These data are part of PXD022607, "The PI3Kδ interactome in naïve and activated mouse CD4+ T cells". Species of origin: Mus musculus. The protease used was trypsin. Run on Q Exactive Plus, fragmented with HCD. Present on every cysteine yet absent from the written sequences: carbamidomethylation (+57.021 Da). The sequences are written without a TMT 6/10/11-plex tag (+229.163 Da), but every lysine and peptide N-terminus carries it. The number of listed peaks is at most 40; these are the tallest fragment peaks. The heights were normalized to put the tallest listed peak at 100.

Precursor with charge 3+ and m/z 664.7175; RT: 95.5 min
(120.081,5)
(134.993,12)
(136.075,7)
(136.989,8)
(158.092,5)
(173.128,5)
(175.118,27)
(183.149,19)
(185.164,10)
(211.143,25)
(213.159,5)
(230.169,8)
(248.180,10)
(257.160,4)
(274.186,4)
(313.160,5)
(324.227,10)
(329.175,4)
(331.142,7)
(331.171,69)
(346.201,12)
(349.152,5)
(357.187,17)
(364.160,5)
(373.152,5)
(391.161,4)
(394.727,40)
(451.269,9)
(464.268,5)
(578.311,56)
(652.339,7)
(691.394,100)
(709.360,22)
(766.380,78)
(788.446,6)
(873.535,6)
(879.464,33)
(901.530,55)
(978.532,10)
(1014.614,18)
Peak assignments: 120.081 = immonium F; 136.075 = immonium Y; 158.092 = y1-NH3; 175.118 = y1; 183.149 = int IP-CO; 185.164 = int LV-CO; 211.143 = int IP; 213.159 = int LV; 230.169 = cleaved tag; 257.160 = y2-NH3; 274.186 = y2; 324.227 = int IPL; 464.268 = b2; 578.311 = b3; 652.339 = y6; 691.394 = b4; 709.360 = y7; 766.380 = y8; 788.446 = b5; 873.535 = a6; 879.464 = y9; 901.530 = b6; 978.532 = y10; 1014.614 = b7
Putative peptide: SFNIPLLVLGGGGYTVR, 0.99
Modifications: only the fixed ones; Formula: C90[13C]4H151N22[15N]O24; Share of listed intensity explained: 71%; Backbone bonds with an ion: 12 of 16; Protein match: Histone deacetylase 3 (Hdac3, O88895); Taxon: Mus musculus; Precursor neutral mass: 1991.131 Da; Order not fixed by the main ion series: S1-F2, G12-T15